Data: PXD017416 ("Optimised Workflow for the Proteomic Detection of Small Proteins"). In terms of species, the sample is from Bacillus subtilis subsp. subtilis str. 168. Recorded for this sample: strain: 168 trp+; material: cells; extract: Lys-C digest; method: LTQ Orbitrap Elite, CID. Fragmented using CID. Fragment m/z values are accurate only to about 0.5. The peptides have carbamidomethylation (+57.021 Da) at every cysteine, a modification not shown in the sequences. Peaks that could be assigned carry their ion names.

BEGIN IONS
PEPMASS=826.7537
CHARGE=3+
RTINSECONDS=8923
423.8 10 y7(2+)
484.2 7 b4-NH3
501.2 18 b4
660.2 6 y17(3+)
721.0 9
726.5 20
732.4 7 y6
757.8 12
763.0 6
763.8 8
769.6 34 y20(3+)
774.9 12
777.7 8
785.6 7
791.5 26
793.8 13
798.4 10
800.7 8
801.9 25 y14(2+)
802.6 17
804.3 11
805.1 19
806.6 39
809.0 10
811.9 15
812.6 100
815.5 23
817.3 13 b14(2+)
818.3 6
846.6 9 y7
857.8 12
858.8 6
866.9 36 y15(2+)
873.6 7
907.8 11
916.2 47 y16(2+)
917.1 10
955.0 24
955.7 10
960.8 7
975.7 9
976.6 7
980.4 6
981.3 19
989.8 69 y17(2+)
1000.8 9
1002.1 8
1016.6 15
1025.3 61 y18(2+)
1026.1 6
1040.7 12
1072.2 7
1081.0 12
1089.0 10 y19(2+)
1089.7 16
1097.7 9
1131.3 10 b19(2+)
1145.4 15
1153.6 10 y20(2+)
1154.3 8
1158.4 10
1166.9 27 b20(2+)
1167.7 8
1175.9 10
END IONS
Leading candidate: [Carbamyl]-EEQAFVEGRVTTLENMIRNAK
Match confidence: 0.75
Other candidates: anything else 0.25